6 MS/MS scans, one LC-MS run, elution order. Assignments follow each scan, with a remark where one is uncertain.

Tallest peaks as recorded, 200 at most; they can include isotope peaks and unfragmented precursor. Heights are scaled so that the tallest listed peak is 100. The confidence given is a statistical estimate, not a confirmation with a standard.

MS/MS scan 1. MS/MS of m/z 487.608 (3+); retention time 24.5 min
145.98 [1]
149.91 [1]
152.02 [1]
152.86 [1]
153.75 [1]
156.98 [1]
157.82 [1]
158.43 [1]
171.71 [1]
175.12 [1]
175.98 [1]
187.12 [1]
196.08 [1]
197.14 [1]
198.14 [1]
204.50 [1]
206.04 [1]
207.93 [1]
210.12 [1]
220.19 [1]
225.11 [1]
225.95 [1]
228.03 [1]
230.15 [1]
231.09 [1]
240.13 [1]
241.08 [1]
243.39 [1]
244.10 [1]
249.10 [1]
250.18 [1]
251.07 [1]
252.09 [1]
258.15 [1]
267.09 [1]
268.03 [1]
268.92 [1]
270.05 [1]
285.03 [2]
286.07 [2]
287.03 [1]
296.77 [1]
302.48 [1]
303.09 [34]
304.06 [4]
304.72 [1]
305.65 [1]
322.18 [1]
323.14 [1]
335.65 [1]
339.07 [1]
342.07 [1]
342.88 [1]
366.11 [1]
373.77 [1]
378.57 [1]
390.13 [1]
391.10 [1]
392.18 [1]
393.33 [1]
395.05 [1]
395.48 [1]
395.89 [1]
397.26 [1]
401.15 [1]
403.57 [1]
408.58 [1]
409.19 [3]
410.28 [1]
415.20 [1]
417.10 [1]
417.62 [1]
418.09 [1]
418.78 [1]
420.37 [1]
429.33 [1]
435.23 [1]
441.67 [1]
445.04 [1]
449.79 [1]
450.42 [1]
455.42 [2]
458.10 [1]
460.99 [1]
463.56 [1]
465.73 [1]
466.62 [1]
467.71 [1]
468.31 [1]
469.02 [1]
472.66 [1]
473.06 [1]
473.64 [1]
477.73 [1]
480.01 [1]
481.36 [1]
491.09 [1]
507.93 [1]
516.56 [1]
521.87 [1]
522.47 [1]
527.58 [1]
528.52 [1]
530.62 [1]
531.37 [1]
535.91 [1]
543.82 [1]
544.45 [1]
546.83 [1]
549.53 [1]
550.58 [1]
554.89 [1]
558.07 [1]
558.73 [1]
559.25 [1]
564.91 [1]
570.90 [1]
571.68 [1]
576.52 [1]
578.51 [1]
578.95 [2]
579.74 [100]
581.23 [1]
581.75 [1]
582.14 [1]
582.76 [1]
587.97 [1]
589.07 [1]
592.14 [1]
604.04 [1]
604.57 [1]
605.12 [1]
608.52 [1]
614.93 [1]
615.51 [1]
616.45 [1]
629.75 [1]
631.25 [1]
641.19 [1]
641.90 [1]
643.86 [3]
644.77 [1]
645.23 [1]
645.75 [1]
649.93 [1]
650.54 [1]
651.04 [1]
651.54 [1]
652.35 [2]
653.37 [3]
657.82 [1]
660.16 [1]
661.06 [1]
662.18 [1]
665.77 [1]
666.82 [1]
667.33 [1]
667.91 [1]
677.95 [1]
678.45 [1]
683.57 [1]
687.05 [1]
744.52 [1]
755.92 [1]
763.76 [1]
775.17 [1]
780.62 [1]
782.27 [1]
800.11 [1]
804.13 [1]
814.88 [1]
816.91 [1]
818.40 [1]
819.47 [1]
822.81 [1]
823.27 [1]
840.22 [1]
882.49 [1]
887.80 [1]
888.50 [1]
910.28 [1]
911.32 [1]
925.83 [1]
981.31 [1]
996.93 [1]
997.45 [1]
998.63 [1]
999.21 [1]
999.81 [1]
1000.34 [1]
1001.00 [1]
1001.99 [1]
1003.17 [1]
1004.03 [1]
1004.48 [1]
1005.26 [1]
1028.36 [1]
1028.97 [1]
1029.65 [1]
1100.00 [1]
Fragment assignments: y2 = 303.09, b5 2+ = 409.19, b8 2+ = 579.74, b9 2+ = 643.86, y2-NH3 = 286.07
Suggested sequence: [+304.2071]-SVIGRPEDQR, 60%
Measured neutral mass: 1459.802 Da

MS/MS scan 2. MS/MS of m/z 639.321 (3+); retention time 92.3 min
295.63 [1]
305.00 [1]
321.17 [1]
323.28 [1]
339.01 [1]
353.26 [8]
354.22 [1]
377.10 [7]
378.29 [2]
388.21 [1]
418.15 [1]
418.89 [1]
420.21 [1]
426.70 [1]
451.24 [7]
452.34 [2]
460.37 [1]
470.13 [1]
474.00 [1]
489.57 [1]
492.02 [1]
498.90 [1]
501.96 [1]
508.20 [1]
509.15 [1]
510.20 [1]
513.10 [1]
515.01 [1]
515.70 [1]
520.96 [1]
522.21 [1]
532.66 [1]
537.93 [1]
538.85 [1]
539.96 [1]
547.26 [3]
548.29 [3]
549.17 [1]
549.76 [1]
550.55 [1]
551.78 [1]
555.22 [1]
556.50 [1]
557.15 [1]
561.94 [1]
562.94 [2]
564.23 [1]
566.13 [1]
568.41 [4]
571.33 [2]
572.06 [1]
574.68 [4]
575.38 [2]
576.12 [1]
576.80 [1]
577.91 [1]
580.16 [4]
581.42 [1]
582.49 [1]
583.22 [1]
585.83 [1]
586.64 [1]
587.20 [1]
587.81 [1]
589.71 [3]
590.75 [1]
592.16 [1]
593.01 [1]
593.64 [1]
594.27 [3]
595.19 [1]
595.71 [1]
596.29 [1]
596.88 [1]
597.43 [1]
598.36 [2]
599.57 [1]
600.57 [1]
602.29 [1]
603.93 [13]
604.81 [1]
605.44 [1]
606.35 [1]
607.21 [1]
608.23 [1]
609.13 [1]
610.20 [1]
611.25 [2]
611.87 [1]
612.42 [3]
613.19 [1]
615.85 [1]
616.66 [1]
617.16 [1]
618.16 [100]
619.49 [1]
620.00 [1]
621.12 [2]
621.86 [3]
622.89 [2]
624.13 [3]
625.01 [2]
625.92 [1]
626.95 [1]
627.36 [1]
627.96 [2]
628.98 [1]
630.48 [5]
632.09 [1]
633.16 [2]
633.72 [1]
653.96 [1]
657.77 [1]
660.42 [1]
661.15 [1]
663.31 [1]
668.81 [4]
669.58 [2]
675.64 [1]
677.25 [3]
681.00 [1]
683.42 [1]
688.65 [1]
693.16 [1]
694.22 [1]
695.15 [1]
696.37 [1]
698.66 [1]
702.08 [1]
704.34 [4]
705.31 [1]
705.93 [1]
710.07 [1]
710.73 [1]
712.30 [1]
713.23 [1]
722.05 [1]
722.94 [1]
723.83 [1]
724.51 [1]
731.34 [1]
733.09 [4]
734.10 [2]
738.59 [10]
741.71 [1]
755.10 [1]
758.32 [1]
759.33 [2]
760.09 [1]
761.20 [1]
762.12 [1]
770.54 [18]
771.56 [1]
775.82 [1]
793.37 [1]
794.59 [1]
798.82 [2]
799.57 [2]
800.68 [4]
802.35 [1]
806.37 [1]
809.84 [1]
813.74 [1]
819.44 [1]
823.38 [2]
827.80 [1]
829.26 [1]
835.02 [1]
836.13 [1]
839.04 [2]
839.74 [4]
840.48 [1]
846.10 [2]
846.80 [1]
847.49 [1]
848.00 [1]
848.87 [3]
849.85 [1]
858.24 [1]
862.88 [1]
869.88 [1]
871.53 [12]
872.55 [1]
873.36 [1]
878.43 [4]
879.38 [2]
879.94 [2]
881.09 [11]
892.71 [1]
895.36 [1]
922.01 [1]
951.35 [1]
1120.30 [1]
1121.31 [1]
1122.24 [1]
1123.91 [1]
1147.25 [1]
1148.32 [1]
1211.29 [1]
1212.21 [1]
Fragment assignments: y3 = 377.10, b3 2+ = 353.26, b6 2+ = 547.26, b7 2+ = 603.93, b10 2+ = 770.54, b12 2+ = 871.53, y3 M+1 = 378.29
Suggested sequence: [+304.2071]-REDM[+15.9949]LQLFADSDR, 95%
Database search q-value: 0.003 | Measured neutral mass: 1914.941 Da

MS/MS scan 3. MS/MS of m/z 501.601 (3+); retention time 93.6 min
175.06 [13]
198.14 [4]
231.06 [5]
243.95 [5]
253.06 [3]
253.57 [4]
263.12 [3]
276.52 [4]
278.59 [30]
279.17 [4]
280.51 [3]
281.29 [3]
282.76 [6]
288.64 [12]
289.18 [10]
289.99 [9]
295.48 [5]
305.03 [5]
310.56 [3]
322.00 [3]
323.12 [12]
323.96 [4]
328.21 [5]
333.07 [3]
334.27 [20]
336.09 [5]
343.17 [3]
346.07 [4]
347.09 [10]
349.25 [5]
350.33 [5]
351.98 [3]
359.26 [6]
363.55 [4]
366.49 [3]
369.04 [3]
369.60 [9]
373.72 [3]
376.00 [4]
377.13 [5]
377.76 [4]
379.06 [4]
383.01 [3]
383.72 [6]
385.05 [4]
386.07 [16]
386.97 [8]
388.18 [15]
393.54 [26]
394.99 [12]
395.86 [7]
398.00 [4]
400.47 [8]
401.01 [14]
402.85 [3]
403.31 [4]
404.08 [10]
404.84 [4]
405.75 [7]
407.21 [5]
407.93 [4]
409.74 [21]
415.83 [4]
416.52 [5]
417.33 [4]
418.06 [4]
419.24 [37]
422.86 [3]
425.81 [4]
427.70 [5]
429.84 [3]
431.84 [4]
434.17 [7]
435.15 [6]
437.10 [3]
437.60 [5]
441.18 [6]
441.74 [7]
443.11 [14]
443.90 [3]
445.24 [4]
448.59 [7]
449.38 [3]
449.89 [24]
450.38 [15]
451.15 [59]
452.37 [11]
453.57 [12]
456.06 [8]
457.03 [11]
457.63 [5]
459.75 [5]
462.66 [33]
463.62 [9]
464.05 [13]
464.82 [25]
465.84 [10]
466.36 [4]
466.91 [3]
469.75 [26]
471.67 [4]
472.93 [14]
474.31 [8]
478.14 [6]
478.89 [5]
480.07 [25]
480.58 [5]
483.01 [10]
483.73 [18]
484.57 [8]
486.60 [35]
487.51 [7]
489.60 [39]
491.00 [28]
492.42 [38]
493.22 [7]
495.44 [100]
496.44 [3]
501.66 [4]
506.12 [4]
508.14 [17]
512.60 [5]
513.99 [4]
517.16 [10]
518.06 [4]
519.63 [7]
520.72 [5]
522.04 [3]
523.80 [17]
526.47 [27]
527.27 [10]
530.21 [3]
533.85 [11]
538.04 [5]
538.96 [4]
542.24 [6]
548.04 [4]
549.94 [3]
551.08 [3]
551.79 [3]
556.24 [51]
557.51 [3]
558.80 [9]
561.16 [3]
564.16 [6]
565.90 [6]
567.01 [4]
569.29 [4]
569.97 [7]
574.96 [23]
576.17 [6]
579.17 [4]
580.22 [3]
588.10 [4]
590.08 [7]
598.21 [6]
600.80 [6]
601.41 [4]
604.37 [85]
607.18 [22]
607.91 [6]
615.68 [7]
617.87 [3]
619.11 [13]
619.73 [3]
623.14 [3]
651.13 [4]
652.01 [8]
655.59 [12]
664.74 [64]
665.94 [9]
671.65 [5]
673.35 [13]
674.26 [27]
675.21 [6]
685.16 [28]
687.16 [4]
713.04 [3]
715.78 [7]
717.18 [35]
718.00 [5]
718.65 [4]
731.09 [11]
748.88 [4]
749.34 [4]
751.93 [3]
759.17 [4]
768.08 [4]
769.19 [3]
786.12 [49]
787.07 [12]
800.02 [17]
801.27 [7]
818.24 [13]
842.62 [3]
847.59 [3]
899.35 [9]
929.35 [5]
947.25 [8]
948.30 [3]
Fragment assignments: y1 = 175.06, y3 = 419.24, y4 = 556.24, y4 2+ = 278.59, y5 = 685.16, y6 = 786.12, y6 2+ = 393.54, y7 = 899.35, y7 2+ = 450.38, b2 = 604.37, b3 = 717.18, b4 = 818.24, b4 2+ = 409.74, b5 2+ = 474.31, b7 2+ = 607.18, b8 2+ = 664.74, parent-H2O 3+ = 495.44, b3 M+1 = 718.00, y6 M+1 = 787.07
Suggested sequence: [+304.2071]-WLLTEHEDR, 99%
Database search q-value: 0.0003 | Measured neutral mass: 1501.781 Da

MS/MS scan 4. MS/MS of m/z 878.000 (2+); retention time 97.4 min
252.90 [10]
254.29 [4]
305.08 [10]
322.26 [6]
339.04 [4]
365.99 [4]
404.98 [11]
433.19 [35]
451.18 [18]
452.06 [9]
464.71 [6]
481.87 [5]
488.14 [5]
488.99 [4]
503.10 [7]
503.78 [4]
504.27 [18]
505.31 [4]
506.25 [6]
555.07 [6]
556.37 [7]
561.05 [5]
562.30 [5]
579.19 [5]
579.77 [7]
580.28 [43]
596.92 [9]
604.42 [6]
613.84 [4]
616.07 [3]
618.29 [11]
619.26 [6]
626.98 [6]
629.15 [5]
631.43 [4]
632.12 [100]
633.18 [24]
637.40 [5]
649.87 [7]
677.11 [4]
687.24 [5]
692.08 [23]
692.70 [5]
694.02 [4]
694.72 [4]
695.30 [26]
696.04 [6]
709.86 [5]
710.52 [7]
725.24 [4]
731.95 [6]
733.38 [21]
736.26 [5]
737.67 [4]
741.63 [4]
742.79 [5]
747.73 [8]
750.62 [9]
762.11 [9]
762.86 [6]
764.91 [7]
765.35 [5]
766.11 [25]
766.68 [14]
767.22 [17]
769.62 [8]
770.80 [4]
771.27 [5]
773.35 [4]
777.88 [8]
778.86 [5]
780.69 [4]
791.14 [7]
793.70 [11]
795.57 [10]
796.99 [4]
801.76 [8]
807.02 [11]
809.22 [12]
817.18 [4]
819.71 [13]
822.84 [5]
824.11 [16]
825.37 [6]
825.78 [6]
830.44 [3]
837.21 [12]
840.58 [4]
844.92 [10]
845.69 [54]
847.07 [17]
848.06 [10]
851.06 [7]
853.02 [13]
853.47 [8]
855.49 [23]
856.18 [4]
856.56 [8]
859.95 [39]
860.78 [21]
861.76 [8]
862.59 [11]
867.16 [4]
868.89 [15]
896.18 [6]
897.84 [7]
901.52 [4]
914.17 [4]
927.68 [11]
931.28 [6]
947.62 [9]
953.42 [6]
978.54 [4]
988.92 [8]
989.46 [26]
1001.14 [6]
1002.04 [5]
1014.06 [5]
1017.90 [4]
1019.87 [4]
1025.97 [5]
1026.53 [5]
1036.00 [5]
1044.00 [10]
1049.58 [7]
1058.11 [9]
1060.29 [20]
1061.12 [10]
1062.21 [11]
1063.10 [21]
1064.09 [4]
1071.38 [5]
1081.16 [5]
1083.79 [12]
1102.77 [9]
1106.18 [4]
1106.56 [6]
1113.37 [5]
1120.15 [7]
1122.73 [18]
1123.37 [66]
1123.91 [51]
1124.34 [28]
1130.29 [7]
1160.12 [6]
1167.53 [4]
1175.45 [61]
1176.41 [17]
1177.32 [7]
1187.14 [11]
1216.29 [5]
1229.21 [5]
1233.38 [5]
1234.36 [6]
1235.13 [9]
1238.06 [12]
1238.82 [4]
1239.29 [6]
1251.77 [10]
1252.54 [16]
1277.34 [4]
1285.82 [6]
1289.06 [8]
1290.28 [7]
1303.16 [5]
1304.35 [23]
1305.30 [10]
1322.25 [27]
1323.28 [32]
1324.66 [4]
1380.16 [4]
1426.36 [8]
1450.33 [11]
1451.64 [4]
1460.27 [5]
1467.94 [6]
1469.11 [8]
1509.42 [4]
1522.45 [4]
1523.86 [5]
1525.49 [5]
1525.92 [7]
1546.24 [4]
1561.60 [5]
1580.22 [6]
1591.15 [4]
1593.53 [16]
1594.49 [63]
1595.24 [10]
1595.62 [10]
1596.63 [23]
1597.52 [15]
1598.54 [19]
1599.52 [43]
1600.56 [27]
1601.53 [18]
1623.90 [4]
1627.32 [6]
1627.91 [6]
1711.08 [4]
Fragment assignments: y1 = 451.18, y2 = 580.28, y3 = 695.30, y4 = 766.11, y6 = 1026.53, y7 = 1123.37, b1 = 433.19, b2 = 504.27, b3 = 632.12, b6 = 989.46, b7 = 1060.29, b8 = 1175.45, a1 = 404.98, parent-H2O 2+ = 868.89, b2 M+1 = 505.31, b3 M+1 = 633.18, b7 M+1 = 1061.12, b8 M+1 = 1176.41
Suggested sequence: [+304.2071]-QAQPFLADEK[+304.2071], 99%
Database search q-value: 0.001 | Measured neutral mass: 1753.985 Da

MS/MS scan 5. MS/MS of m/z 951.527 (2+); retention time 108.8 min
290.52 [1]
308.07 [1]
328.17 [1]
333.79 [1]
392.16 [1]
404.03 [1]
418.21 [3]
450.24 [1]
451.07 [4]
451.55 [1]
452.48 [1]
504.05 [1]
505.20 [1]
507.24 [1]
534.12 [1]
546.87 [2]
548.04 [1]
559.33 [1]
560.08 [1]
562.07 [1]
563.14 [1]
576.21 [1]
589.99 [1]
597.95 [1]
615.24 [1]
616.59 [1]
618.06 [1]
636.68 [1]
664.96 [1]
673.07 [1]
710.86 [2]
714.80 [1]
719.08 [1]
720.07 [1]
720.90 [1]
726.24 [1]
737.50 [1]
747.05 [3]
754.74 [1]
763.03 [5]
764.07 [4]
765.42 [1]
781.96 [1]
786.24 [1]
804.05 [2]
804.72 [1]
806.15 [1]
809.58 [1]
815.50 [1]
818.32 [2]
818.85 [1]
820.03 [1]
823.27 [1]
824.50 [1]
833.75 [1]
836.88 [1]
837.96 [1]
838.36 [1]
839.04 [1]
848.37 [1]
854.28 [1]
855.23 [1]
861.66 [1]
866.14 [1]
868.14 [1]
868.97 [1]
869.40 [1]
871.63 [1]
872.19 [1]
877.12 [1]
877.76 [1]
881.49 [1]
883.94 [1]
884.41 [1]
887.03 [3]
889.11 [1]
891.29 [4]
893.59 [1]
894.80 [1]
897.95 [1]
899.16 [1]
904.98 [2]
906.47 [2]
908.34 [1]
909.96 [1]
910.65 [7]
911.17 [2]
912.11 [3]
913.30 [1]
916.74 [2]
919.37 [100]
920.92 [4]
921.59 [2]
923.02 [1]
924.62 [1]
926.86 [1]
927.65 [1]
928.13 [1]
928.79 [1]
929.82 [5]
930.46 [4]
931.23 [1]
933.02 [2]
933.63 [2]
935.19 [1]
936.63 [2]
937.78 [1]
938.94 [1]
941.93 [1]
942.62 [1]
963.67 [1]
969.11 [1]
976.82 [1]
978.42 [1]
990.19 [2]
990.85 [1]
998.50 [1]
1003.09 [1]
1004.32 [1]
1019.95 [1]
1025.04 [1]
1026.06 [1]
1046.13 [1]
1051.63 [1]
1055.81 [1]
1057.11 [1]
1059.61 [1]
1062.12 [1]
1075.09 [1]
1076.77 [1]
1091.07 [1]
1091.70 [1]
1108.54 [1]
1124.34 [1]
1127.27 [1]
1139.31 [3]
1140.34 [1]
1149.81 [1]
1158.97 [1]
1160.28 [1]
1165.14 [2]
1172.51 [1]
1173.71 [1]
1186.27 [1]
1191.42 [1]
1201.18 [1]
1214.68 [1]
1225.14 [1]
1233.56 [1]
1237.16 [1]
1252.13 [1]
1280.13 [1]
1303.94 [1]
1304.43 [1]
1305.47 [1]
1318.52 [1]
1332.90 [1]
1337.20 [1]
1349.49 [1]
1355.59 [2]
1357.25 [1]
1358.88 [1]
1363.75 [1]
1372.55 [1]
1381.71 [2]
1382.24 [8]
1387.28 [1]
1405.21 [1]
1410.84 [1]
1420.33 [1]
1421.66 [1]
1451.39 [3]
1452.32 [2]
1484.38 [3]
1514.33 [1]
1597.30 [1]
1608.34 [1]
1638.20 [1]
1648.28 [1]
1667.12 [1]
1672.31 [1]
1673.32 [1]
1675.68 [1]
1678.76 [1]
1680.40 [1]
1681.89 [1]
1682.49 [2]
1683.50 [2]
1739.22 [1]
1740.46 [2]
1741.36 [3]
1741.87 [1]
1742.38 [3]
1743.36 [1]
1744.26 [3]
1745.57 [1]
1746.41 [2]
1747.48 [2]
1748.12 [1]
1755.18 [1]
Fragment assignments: y1 = 451.07, y5 = 912.11, y7 = 1139.31, y10 = 1484.38, b1 = 418.21, b2 = 546.87, b4 = 763.03, b10 = 1451.39, b2 M+1 = 548.04, y5 M+1 = 913.30, y7 M+1 = 1140.34, b10 M+1 = 1452.32
Suggested sequence: [+304.2071]-IETDNISNLM[+15.9949]K[+304.2071], 90%
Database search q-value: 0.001 | Measured neutral mass: 1901.039 Da

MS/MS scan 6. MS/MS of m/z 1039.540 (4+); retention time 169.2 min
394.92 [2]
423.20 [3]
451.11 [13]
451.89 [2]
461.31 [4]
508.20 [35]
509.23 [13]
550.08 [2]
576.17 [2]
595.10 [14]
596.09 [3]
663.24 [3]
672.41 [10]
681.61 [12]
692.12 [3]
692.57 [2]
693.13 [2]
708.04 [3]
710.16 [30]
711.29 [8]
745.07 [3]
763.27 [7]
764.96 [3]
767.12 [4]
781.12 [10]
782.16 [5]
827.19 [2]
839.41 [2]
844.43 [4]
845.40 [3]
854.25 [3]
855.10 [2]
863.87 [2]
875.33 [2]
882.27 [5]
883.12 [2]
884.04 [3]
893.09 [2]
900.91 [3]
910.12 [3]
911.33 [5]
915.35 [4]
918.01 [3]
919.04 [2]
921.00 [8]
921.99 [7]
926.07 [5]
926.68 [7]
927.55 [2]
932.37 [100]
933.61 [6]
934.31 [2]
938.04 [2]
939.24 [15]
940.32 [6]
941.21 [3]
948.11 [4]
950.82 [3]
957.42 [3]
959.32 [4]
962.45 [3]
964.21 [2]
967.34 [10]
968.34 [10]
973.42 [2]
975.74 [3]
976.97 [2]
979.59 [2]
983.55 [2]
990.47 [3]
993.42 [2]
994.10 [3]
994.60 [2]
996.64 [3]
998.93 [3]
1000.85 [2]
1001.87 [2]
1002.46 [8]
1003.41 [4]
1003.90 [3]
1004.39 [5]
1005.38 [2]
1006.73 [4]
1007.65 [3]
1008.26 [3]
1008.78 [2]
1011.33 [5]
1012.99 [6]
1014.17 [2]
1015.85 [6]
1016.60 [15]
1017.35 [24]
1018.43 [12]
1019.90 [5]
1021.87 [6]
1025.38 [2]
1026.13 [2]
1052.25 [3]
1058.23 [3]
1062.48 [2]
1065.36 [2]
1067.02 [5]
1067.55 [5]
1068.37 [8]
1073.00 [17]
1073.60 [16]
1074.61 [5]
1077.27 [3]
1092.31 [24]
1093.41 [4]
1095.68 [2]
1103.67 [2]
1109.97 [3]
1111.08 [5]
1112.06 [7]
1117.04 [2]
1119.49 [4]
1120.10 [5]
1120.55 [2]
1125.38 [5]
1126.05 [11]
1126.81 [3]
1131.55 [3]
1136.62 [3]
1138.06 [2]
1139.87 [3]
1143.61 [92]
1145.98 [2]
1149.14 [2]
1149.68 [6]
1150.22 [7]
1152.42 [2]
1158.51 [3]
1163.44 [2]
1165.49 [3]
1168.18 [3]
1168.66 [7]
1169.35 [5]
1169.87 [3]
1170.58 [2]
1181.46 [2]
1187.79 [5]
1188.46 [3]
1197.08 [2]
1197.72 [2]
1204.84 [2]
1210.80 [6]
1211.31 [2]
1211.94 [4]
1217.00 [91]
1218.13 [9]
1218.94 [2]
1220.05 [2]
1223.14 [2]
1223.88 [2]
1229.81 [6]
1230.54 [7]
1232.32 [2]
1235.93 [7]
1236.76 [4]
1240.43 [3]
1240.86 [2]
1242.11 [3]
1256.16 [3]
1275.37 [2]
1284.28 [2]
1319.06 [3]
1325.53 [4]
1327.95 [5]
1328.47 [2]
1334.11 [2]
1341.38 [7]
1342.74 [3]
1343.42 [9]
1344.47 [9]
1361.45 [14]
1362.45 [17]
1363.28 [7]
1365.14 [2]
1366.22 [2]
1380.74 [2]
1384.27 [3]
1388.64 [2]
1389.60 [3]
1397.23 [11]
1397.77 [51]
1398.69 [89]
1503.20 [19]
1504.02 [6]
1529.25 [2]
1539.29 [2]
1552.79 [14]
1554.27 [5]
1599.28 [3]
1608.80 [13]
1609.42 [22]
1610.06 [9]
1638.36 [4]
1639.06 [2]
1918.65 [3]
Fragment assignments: y1 = 451.11, y2 = 508.20, y3 = 595.10, y4 = 710.16, y5 = 781.12, y6 = 882.27, y7 = 939.24, y11 = 1361.45, y11 2+ = 681.61, b16 2+ = 967.34, b17 2+ = 1017.35, b25 2+ = 1397.77, b27 2+ = 1503.20, b29 2+ = 1608.80, y11-NH3 = 1344.47, y18-H2O 2+ = 1002.46, y25-NH3 2+ or y25-H2O 2+ = 1362.45, y2 M+1 = 509.23, y3 M+1 = 596.09, y4 M+1 = 711.29, y5 M+1 = 782.16, y6 M+1 = 883.12, y7 M+1 = 940.32
Suggested sequence: [+304.2071]-IVHPGAYGSIDDSAM[+15.9949]VVTSDGSSNIPIVIGTADSGK[+304.2071], 90%
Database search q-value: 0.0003 | Source protein: Tail sheath protein (9.1, B6V2P4) | Measured neutral mass: 4154.131 Da

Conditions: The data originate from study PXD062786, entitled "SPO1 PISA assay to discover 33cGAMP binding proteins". The sample was taken from Bacillus phage SPO1. Infected lysate plus ligand (200 µM) heated 48–58 °C; soluble fraction reduced, alkylated, precipitated, trypsin/LysC digested, TMTpro 16-plex labelled, pooled, high-pH fractionated (6); Orbitrap Eclipse with FAIMS, 180-min nanoLC, SPS-MS3 quantification. Recorded for this sample: material: phage-infected cell lysate; extract: soluble protein after heat treatment (PISA); multiplexed conditions: buffer control, 3′3′-cGAMP 200 µM, 3′3′-cGG 200 µM; heat gradient 48–58 °C. The protein sample was treated with trypsin for digestion. Which instrument and fragmentation? Orbitrap Eclipse and CID. Fragment m/z values are accurate only to about 0.5.